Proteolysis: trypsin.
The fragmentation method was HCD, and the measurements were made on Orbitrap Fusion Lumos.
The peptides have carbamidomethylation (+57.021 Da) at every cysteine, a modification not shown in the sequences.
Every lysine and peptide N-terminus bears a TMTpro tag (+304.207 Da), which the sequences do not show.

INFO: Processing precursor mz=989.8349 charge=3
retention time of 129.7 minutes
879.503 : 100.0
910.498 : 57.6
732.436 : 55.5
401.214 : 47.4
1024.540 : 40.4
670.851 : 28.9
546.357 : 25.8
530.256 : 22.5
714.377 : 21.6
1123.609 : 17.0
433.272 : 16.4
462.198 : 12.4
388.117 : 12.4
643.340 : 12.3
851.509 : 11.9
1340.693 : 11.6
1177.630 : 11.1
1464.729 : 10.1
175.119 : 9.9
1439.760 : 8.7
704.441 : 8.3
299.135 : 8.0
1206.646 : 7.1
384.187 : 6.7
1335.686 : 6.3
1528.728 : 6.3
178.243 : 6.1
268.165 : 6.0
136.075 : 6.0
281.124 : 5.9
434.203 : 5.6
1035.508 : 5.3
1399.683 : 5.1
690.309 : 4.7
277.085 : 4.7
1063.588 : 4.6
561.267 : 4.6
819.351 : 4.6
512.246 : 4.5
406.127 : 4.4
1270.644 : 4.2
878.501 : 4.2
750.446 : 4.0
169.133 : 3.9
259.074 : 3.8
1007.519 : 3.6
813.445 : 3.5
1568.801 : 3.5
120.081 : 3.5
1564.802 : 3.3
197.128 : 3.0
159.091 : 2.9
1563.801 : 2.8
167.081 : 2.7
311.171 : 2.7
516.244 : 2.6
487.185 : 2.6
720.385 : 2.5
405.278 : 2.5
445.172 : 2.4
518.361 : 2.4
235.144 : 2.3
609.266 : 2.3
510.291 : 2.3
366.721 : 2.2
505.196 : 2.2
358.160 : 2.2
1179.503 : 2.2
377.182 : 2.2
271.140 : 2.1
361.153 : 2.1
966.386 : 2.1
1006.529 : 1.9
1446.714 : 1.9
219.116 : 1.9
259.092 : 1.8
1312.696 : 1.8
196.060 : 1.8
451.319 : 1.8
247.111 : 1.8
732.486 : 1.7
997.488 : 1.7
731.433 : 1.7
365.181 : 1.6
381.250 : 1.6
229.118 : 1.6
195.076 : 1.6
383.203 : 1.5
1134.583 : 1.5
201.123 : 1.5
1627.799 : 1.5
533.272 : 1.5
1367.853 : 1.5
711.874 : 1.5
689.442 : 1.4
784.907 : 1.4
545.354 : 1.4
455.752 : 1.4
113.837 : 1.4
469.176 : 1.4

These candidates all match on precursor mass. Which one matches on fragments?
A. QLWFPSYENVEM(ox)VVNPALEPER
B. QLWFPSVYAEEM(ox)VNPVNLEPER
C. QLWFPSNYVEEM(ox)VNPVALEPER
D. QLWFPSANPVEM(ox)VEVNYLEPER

C.

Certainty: 99%
Interpreted peaks: 879.503 (b4); 910.498 (y8); 732.436 (b3); 401.214 (y3); 1024.540 (y9); 546.357 (b2); 530.256 (y4); 714.377 (y6); 1123.609 (y10); 433.272 (b1); 462.198 (internal-PSNY); 388.117 (internal-EEM(ox)-H2O); 643.340 (y5); 851.509 (a4); 1340.693 (b8); 1177.630 (b7); 1464.729 (y13-CH4SO); 175.119 (y1); 1439.760 (b9); 704.441 (a3); 299.135 (internal-PSN); 1206.646 (y11-CH4SO); 384.187 (y3-NH3); 1335.686 (y12-CH4SO); 1528.728 (y13); 268.165 (internal-PVA); 136.075 (Y immonium); 281.124 (internal-PSN-H2O); 1399.683 (y12); 690.309 (internal-PSNYVE); 277.085 (internal-EM(ox)); 1063.588 (b6); 561.267 (internal-PSNYV); 512.246 (y4-H2O); 406.127 (internal-EEM(ox)); 1270.644 (y11); 169.133 (internal-PV-CO); 259.074 (internal-EM(ox)-H2O); 1007.519 (y9-NH3); 813.445 (y7); 1568.801 (b10); 120.081 (F immonium); 1564.802 (y14-CH4SO isotope); 197.128 (internal-PV); 159.091 (W immonium); 1563.801 (y14-CH4SO); 311.171 (internal-VNP); 405.278 (a1); 518.361 (a2); 510.291 (internal-PVALE); 505.196 (internal-VEEM(ox)); 358.160 (internal-VEE); 377.182 (internal-NYV); 361.153 (internal-M(ox)VN); 1006.529 (y9-H2O); 219.116 (internal-M(ox)V-CO); 259.092 (internal-EE); 1312.696 (a8); 247.111 (internal-M(ox)V); 381.250 (internal-PVAL); 229.118 (internal-VE); 383.203 (y3-H2O); 201.123 (internal-VE-CO); 1627.799 (y14); 455.752 (y8²⁺)